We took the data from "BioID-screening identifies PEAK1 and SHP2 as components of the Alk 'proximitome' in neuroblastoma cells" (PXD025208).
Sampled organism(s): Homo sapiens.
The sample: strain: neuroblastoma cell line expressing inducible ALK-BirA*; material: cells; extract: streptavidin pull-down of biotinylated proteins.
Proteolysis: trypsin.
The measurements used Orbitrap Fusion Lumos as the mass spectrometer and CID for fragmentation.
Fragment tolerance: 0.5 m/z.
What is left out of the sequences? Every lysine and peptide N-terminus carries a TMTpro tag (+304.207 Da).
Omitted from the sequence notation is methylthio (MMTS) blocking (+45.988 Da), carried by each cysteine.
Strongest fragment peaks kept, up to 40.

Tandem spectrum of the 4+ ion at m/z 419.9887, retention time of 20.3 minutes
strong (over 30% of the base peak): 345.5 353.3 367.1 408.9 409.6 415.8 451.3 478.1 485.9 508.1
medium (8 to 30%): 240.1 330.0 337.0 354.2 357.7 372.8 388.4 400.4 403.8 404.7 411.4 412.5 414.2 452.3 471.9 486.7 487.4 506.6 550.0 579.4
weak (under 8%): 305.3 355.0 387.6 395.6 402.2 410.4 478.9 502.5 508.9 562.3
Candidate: REDQHQQK (0.95)
Modified residues: only the fixed ones; Molecular formula: C58[13C]14H119N19[15N]4O22; Monoisotopic mass: 1675.9251 Da; Explained intensity: 49%; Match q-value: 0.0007; Source protein: Nuclear speckle splicing regulatory protein 1 (NSRP1, Q9H0G5); Protein positions: 316-323; Observed mass: 1675.926 Da
Explained peaks: 485.9 b(5)^2; 353.3 b(3)^2; 415.8 precursor-H2O^4; 409.6 b(7)^3; 451.3 y(1); 367.1 b(6)^3; 550.0 b(6)^2; 579.4 y(2); 452.3 y(1)+i